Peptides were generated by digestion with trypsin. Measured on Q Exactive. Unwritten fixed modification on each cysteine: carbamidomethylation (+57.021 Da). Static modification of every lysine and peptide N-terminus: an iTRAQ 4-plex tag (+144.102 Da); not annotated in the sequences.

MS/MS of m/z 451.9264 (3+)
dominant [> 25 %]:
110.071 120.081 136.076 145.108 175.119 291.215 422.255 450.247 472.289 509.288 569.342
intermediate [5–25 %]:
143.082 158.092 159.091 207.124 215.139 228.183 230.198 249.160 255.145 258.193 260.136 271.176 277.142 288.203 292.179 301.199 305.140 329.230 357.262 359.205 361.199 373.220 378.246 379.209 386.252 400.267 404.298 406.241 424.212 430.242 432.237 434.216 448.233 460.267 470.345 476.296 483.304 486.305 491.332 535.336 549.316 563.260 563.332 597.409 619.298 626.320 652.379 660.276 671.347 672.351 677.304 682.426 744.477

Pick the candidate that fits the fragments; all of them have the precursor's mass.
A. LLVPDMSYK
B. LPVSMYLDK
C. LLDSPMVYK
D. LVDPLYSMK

D

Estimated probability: 99%
Marked peaks: y_1 (291.215) | y_2 (422.255) | y_3 (509.288) | y_3²⁺ (255.145) | y_4 (672.351) | b_1 (258.193) | b_2 (357.262) | b_3 (472.289) | b_4 (569.342) | b_5 (682.426) | a_1 (230.198) | immonium Y (136.076) | intact tag (145.108)